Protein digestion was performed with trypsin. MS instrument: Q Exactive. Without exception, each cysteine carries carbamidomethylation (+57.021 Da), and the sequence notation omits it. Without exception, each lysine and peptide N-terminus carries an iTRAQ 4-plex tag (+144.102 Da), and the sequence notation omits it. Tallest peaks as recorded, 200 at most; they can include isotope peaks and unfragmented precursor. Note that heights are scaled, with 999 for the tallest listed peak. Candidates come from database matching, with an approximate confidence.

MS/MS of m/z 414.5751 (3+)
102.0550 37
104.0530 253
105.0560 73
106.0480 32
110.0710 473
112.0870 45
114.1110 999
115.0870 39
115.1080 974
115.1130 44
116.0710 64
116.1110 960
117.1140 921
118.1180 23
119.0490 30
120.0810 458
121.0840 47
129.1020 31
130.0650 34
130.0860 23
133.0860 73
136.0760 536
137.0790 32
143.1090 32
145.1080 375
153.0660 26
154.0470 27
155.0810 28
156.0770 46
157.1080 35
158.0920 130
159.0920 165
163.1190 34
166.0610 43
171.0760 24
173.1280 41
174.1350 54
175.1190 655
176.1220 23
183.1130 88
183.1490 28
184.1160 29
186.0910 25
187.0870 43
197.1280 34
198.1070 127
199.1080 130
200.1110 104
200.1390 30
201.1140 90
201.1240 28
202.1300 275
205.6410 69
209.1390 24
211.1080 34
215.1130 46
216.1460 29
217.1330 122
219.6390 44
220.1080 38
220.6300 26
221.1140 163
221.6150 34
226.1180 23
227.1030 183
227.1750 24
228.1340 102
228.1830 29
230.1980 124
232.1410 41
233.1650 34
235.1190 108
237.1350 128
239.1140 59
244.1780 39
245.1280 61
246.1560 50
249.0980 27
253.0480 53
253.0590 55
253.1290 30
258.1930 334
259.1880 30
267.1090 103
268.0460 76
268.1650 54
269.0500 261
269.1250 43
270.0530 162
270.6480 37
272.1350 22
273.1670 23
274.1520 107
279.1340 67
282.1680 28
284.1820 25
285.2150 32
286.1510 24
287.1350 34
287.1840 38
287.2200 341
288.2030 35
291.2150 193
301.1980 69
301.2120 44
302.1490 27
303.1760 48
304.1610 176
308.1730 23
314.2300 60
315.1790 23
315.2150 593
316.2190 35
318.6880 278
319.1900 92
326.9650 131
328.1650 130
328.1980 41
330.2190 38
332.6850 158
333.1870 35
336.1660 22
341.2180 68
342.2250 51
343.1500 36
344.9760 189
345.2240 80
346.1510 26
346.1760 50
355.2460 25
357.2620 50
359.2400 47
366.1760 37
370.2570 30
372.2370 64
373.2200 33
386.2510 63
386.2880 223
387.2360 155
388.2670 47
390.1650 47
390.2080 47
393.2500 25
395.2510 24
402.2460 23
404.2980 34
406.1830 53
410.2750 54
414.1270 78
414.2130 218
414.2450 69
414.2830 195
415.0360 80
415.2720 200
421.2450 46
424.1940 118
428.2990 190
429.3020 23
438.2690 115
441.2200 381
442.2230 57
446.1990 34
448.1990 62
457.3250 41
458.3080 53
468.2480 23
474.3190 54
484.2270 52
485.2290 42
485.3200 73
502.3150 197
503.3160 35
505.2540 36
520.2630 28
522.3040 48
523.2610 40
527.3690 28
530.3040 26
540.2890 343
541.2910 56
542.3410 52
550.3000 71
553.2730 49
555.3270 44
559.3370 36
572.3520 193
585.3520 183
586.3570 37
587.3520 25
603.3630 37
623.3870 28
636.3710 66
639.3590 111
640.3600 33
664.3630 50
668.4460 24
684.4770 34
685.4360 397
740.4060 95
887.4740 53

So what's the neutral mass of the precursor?
Taking the proton mass 1.00728 off the m/z and then multiplying by 3 gives 1240.703 Da.

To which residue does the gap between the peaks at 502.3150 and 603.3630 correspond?
The residue mass of threonine (T) is 101.0477, which matches the gap of 101.0480.

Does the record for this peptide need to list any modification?
The answer is no.

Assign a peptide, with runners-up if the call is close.
LPFTVVHER
Confidence: secure

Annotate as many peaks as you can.
y(1)	175.1190
y(2)	304.1610
y(3)	441.2200
y(3)^2	221.1140
y(4)	540.2890
y(4)^2	270.6480
y(5)	639.3590
y(6)	740.4060
y(7)	887.4740
b(1)	258.1930
b(2)	355.2460
b(3)	502.3150
b(4)	603.3630
y(1)-H2O	157.1080
y(1)-NH3	158.0920
y(2)-H2O	286.1510
y(2)-NH3	287.1350
y(3)-NH3	424.1940
y(4)-NH3	523.2610
b(4)-H2O	585.3520
a(1)	230.1980
a(3)	474.3190
PFT-H2O internal	328.1650
PFT internal	346.1760
VHE internal	366.1760
E immonium	102.0550
H immonium	110.0710
R-NH3 immonium	112.0870
F immonium	120.0810
whole tag	145.1080
reporter	114.1110
reporter	115.1080
reporter	115.1130
reporter	116.1110
reporter	117.1140
reporter 13C	118.1180
F immonium 13C	121.0840
y(1) 13C	176.1220
y(3)^2 13C	221.6150
y(3) 13C	442.2230
b(3) 13C	503.3160
y(4) 13C	541.2910
b(4)-H2O 13C	586.3570
y(5) 13C	640.3600

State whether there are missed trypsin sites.
Missed sites: 0.

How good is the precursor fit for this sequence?
The deviation from the calculated m/z of 414.5756 is -1.2 ppm.